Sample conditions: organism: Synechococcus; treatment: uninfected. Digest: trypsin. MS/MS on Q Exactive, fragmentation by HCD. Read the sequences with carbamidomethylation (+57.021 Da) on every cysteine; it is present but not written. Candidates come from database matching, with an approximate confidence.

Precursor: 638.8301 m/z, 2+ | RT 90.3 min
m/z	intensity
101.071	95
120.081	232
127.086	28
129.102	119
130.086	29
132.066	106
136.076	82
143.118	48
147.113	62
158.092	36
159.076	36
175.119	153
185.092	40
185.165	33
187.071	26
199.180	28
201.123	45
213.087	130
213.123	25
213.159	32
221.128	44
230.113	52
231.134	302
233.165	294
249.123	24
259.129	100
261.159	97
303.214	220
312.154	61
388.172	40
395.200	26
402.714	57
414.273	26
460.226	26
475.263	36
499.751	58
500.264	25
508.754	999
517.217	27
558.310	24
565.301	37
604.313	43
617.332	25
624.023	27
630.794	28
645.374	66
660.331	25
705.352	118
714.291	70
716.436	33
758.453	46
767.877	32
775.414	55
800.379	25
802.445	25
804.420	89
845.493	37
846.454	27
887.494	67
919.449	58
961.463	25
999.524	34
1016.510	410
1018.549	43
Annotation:
- 120.08: imm F
- 158.09: y1-NH3
- 159.08: EG-CO internal
- 175.12: y1
- 185.09: PD-CO internal
- 187.07: EG internal
- 201.12: VT internal
- 213.09: PD internal
- 233.17: a2
- 261.16: b2
- 303.21: y2
- 312.15: PDV internal
- 402.71: y7++
- 460.23: y8++
- 475.26: y4
- 499.75: y9-H2O++
- 508.75: y9++
- 565.30: y10++
- 705.35: y6
- 804.42: y7
- 919.45: y8
- 1016.51: y9
Rank 1: FLPDVTEGDKR
Assignment confidence: secure
Theoretical neutral mass: 1275.6459 Da; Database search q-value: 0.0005; Order not fixed by the main ion series: T6-E7, G8-D9